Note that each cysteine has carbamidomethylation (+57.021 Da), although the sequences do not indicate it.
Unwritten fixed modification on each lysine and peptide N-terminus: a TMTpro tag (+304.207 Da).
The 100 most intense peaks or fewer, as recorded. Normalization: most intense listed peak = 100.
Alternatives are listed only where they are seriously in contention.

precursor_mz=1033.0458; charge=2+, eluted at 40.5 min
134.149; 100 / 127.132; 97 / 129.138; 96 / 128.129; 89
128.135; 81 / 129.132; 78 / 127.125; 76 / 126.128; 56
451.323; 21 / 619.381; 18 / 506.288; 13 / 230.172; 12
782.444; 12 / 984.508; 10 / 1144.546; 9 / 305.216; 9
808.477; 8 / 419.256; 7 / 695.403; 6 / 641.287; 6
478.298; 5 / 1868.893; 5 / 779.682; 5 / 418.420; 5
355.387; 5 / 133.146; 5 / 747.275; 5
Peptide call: NSLYSDCIIEDK [99%]
Mods: only the fixed ones
Chemical formula: C77[13C]14H147N17[15N]4O30S
Error: +3.7 ppm
Explained intensity: 95%
Backbone bonds with an ion: 9 of 11
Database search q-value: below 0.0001
Source protein: Isoform 3 of SH3 and multiple ankyrin repeat domains protein 2 (Shank2, Q80Z38-3)
Residues: 25-36
Protein's organism: Mus musculus
Labelled peaks: 451.323 = y1, 695.403 = y3, 808.477 = y4, 419.256 = b1, 506.288 = b2, 619.381 = b3, 782.444 = b4, 984.508 = b6, 1144.546 = b7, 478.298 = a2, 305.216 = cleaved tag, 126.128 = tag reporter, 127.125 = tag reporter, 127.132 = tag reporter, 128.129 = tag reporter, 128.135 = tag reporter, 129.132 = tag reporter, 129.138 = tag reporter, 133.146 = tag reporter, 134.149 = tag reporter

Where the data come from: Sample: Mus musculus. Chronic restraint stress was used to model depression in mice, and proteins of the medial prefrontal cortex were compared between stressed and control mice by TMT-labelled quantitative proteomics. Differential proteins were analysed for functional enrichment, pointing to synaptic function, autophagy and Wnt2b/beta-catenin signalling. Sample conditions: material: medial prefrontal cortex. The protease here was trypsin. The instrument used was Orbitrap Fusion Lumos.